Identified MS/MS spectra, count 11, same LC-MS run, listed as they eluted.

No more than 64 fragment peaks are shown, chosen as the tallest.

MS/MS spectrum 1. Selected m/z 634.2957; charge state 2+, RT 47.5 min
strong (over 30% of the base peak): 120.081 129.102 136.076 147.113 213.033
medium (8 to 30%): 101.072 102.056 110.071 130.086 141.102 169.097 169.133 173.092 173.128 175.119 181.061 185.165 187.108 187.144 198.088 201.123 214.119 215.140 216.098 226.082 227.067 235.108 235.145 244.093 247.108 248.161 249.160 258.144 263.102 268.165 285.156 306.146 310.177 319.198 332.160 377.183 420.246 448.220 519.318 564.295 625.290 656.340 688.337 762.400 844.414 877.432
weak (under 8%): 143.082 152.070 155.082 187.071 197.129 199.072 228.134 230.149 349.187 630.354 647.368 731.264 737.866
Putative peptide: QDFDDQVTATK (99%)
Modifications: none | Share of listed intensity explained: 38%
Peak assignments:
  147.11 y1
  248.16 y2
  319.20 y3
  420.25 y4
  519.32 y5
  647.37 y6
  762.40 y7
  877.43 y8
  244.09 b2
  129.10 y1-H2O
  130.09 y1-NH3
  230.15 y2-H2O
  226.08 b2-H2O
  227.07 b2-NH3
  731.26 b6-H2O
  101.07 a1
  216.10 a2
  625.29 prec-H2O^2+
  120.08 imm(F)

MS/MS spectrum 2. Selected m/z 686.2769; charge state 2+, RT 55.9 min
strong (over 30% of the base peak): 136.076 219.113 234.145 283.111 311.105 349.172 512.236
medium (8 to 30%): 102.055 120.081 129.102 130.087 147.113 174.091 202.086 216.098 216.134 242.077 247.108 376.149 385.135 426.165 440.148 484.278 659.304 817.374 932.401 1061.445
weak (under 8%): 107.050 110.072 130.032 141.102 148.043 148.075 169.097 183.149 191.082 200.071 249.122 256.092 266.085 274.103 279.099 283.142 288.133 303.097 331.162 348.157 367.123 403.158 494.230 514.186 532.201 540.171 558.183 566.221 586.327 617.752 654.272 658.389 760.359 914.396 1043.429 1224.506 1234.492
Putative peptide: M[Oxidation]YEDGTFYDSK (99%)
Modifications: oxidation on M1 | Share of listed intensity explained: 70%
Peak assignments:
  147.11 y1
  234.15 y2
  349.17 y3
  512.24 y4
  659.30 y5
  760.36 y6
  817.37 y7
  932.40 y8
  1061.45 y9
  1224.51 y10
  311.11 b2
  440.15 b3
  129.10 y1-H2O
  130.09 y1-NH3
  216.13 y2-H2O
  331.16 y3-H2O
  494.23 y4-H2O
  914.40 y8-H2O
  1043.43 y9-H2O
  247.11 b2-CH4SO
  376.15 b3-CH4SO
  283.11 a2
  654.27 prec-CH4SO^2+
  249.12 int TF
  256.09 int DGT-H2O
  274.10 int DGT
  279.10 int YD
  426.17 int FYD
  102.06 imm(E)
  120.08 imm(F)
  136.08 imm(Y)

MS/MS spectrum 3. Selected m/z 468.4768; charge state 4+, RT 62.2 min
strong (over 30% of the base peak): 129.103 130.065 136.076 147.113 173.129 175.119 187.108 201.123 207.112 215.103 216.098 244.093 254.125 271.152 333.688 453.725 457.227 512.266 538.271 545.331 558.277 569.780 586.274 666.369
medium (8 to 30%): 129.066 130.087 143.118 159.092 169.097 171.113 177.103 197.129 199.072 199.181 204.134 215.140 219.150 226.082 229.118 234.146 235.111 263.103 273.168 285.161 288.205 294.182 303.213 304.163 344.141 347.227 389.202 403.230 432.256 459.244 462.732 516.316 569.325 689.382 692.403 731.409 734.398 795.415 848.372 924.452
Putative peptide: NRWEFDVEEPHERK (99%)
Modifications: none | Share of listed intensity explained: 55%
Peak assignments:
  147.11 y1
  303.21 y2
  432.26 y3
  285.16 y4^2+
  666.37 y5
  333.69 y5^2+
  795.42 y6
  924.45 y7
  462.73 y7^2+
  512.27 y8^2+
  569.78 y9^2+
  271.15 b2
  457.23 b3
  229.12 b3^2+
  586.27 b4
  848.37 b6
  129.10 y1-H2O
  130.09 y1-NH3
  389.20 y6-H2O^2+
  453.73 y7-H2O^2+
  254.13 b2-NH3
  558.28 a4
  187.11 int DV-CO
  215.10 int DV
  263.10 int FD
  159.09 imm(W)

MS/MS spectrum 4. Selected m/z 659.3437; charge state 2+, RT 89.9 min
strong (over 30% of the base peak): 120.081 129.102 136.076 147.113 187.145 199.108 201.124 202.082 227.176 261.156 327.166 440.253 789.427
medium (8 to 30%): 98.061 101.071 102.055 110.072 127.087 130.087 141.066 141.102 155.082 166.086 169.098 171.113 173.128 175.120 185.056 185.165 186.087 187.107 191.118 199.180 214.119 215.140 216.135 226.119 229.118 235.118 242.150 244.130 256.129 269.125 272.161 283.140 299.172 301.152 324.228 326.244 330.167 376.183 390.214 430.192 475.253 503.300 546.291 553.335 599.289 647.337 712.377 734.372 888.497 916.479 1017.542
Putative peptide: TLDYILHATDR (90%)
Modifications: none | Share of listed intensity explained: 13%
Peak assignments:
  175.12 y1
  599.29 y5
  712.38 y6
  215.14 b2
  330.17 b3
  187.15 a2
  110.07 imm(H)
  136.08 imm(Y)

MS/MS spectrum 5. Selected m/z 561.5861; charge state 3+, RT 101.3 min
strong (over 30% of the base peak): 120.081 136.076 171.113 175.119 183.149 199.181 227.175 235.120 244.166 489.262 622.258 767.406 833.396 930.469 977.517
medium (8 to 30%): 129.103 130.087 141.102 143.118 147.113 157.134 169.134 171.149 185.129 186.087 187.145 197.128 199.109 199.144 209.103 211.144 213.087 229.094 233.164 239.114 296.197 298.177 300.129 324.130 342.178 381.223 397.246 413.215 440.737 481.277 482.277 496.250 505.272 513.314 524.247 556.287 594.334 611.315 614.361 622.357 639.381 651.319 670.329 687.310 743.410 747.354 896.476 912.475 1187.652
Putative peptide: AHDPSNPMYNFSFR (99%)
Modifications: none | Share of listed intensity explained: 22%
Peak assignments:
  175.12 y1
  556.29 y4
  670.33 y5
  833.40 y6
  209.10 b2
  324.13 b3
  622.26 b6
  120.08 imm(F)
  136.08 imm(Y)
Probably co-isolated: TPVVVPLPHETPAAVR (3+), giving b2 199.11, b3 298.18, b4 397.25, y5 513.31, y6 614.36, y9 977.52, y11 1187.65

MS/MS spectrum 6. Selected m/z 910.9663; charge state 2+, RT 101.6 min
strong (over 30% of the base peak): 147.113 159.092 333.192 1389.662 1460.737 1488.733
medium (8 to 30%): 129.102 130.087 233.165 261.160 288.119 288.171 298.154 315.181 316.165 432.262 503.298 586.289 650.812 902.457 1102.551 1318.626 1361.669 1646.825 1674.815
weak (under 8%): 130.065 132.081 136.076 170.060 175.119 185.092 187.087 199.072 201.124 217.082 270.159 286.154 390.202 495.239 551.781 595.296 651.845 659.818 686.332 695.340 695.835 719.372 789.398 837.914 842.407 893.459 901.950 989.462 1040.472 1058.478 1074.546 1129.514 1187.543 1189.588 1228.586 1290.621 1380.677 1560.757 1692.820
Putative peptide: FIEENREALSEAVWK (99%)
Modifications: none | Share of listed intensity explained: 86%
Peak assignments:
  147.11 y1
  333.19 y2
  432.26 y3
  503.30 y4
  719.37 y6
  651.85 y11^2+
  1560.76 y13
  261.16 b2
  390.20 b3
  789.40 b6
  989.46 b8
  495.24 b8^2+
  1102.55 b9
  551.78 b9^2+
  1189.59 b10
  595.30 b10^2+
  1318.63 b11
  659.82 b11^2+
  1389.66 b12
  695.34 b12^2+
  1488.73 b13
  1674.82 b14
  837.91 b14^2+
  129.10 y1-H2O
  130.09 y1-NH3
  315.18 y2-H2O
  316.17 y2-NH3
  586.29 b10-H2O^2+
  650.81 b11-H2O^2+
  686.33 b12-H2O^2+
  233.17 a2
  1361.67 a12
  1460.74 a13
  1646.83 a14
  901.95 prec-H2O^2+
  902.46 prec-NH3^2+
  199.07 int SE-H2O
  201.12 int LS
  217.08 int SE
  286.15 int VW
  288.12 int SEA
  159.09 imm(W)
  695.84 b12^2+ iso1

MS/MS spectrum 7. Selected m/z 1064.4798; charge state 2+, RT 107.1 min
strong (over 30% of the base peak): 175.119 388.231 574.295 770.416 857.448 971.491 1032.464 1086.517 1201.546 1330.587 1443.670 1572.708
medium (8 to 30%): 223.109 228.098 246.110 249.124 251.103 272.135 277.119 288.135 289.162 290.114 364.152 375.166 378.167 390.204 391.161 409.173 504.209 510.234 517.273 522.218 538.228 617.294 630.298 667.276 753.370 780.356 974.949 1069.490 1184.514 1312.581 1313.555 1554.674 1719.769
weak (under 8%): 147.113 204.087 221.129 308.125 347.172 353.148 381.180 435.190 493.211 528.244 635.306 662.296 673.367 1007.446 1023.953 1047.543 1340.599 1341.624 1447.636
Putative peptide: YSGTFELEDDNSPVGEVNR (99%)
Modifications: none | Share of listed intensity explained: 77%
Peak assignments:
  175.12 y1
  289.16 y2
  388.23 y3
  517.27 y4
  574.30 y5
  673.37 y6
  770.42 y7
  857.45 y8
  971.49 y9
  1086.52 y10
  1201.55 y11
  1330.59 y12
  1443.67 y13
  1572.71 y14
  1719.77 y15
  251.10 b2
  308.13 b3
  409.17 b4
  272.14 y2-NH3
  1069.49 y10-NH3
  1184.51 y11-NH3
  1312.58 y12-H2O
  1313.56 y12-NH3
  290.11 b3-H2O
  391.16 b4-H2O
  538.23 b5-H2O
  667.28 b6-H2O
  780.36 b7-H2O
  223.11 a2
  381.18 a4
  221.13 int TF-CO
  228.10 int SGT-H2O
  246.11 int SGT
  249.12 int TF
  277.12 int FE
  378.17 int TFE
  390.20 int FEL
  435.19 int GTFE

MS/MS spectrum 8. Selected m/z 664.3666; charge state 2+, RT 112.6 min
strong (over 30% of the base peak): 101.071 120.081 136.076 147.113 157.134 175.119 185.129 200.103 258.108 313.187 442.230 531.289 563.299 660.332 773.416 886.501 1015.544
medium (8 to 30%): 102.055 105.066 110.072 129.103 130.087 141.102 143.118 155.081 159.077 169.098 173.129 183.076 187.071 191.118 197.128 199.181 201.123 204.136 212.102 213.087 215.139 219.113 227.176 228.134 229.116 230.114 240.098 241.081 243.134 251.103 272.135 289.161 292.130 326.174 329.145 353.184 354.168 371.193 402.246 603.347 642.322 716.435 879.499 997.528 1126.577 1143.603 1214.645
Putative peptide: IAQELIEELNR (99%)
Modifications: none | Share of listed intensity explained: 66%
Peak assignments:
  175.12 y1
  289.16 y2
  402.25 y3
  531.29 y4
  660.33 y5
  773.42 y6
  886.50 y7
  1015.54 y8
  1143.60 y9
  1214.65 y10
  185.13 b2
  313.19 b3
  442.23 b4
  272.14 y2-NH3
  642.32 y5-H2O
  997.53 y8-H2O
  1126.58 y9-NH3
  563.30 y9-H2O^2+
  157.13 a2
  199.18 int LI-CO
  200.10 int AQ
  215.14 int EL-CO
  227.18 int LI
  228.13 int LN
  230.11 int QE-CO
  240.10 int QE-H2O
  243.13 int EL
  258.11 int QE
  329.15 int AQE
  353.18 int QEL-H2O
  371.19 int QEL
  101.07 imm(Q)
  102.06 imm(E)

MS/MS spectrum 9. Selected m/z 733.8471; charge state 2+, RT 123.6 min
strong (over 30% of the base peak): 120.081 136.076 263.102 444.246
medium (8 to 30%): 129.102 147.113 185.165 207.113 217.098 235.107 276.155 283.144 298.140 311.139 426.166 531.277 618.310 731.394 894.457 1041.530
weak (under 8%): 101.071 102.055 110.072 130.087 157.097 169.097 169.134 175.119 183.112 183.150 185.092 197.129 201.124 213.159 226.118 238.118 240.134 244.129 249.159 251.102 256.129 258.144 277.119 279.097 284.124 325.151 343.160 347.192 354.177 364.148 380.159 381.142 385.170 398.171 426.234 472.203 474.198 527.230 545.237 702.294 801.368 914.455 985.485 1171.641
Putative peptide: FDYFYISSPAEK (99%)
Modifications: none | Share of listed intensity explained: 80%
Peak assignments:
  147.11 y1
  276.16 y2
  347.19 y3
  444.25 y4
  531.28 y5
  618.31 y6
  731.39 y7
  894.46 y8
  1041.53 y9
  263.10 b2
  426.17 b3
  129.10 y1-H2O
  130.09 y1-NH3
  258.14 y2-H2O
  426.23 y4-H2O
  235.11 a2
  398.17 a3
  157.10 int SP-CO
  169.10 int PA
  183.11 int IS-H2O
  185.09 int SP
  201.12 int IS
  238.12 int SPA-H2O
  251.10 int DY-CO
  256.13 int SPA
  279.10 int DY
  283.14 int YF-CO
  298.14 int PAE
  311.14 int YF
  343.16 int SSPA
  385.17 int SPAE
  102.06 imm(E)
  120.08 imm(F)
  136.08 imm(Y)

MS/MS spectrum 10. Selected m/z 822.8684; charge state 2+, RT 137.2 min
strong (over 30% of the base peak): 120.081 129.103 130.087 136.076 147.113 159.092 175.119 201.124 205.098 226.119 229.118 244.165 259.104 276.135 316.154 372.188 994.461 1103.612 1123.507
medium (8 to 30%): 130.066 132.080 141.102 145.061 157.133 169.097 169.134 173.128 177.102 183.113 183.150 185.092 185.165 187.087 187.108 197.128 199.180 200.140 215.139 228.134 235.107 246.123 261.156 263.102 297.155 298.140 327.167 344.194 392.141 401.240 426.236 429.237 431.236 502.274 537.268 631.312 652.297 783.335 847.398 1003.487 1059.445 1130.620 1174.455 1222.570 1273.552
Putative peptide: SGNLVDFEMDFENK (99%)
Modifications: none | Share of listed intensity explained: 28%
Peak assignments:
  147.11 y1
  261.16 y2
  537.27 y4
  652.30 y5
  783.34 y6
  1059.45 y8
  1273.55 y10
  145.06 b2
  259.10 b3
  372.19 b4
  129.10 y1-H2O
  130.09 y1-NH3
  344.19 a4
  120.08 imm(F)

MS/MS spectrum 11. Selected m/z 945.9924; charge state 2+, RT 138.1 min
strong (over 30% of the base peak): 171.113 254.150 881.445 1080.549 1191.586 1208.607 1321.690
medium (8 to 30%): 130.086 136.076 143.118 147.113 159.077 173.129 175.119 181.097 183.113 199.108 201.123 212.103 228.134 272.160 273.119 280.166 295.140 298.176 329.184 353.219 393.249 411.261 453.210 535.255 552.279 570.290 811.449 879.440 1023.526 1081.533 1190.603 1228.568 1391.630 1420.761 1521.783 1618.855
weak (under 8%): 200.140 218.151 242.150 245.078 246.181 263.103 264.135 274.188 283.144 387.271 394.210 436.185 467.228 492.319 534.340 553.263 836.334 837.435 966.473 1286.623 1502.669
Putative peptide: SANPTVLQGPDNYFLVR (99%)
Modifications: none | Share of listed intensity explained: 52%
Peak assignments:
  175.12 y1
  274.19 y2
  387.27 y3
  534.34 y4
  811.45 y6
  1023.53 y8
  1208.61 y10
  1321.69 y11
  1420.76 y12
  1618.86 y14
  159.08 b2
  273.12 b3
  570.29 b6
  1190.60 y10-H2O
  1191.59 y10-NH3
  453.21 b5-H2O
  552.28 b6-H2O
  553.26 b6-NH3
  171.11 int PT-CO
  173.13 int TV-CO
  181.10 int PT-H2O
  183.11 int TV-H2O
  199.11 int PT
  201.12 int TV
  212.10 int NP
  242.15 int LQ
  280.17 int PTV-H2O
  298.18 int PTV
  411.26 int PTVL
  136.08 imm(Y)

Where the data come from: Species in the dataset: Caenorhabditis elegans and Homo sapiens. Digestion enzyme: trypsin. Tandem mass spectra were obtained on Q Exactive HF by means of HCD fragmentation.